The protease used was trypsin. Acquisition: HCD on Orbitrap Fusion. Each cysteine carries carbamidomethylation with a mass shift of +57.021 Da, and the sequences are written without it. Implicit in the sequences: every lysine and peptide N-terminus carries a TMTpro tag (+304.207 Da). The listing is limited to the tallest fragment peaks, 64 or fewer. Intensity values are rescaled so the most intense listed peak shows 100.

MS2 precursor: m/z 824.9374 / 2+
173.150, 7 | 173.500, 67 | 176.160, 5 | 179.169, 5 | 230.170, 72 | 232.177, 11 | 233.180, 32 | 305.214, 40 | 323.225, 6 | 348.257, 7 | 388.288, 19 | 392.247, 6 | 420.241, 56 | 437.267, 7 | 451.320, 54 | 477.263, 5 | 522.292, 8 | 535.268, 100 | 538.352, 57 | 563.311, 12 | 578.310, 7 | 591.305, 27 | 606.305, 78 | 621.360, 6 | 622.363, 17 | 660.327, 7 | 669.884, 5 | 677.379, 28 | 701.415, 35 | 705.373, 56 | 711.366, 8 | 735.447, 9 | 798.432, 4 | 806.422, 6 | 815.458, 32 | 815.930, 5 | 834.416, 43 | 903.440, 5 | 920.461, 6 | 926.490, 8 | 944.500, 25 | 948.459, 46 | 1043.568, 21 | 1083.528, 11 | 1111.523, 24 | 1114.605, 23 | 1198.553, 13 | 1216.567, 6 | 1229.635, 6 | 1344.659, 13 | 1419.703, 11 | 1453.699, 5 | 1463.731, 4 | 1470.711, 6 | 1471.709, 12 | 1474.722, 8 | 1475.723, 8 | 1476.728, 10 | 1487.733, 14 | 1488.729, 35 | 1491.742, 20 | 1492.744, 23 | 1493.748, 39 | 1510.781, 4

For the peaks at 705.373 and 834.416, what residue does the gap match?
Between the peaks lies a gap of 129.043, matching glutamate (E), for which the residue mass is 129.043.

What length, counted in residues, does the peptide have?
A total of 9 residues.

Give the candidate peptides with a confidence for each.
DDAVENYSK
Posterior probability: 0.99

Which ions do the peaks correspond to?
tag ion (305.21), a1 (392.25), b1 (420.24), y1 (451.32), y6^2+ (522.29), b2 (535.27), y2 (538.35), a3 (578.31), b3 (606.31), a4 (677.38), y3 (701.42), b4 (705.37), y4-NH3 (798.43), a5 (806.42), y4 (815.46), parent-H2O^2+ (815.93), b5 (834.42), a6 (920.46), y5-H2O (926.49), y5 (944.50), b6 (948.46), y6 (1043.57), a7 (1083.53), b7 (1111.52), y7 (1114.61), b8 (1198.55), y8 (1229.64)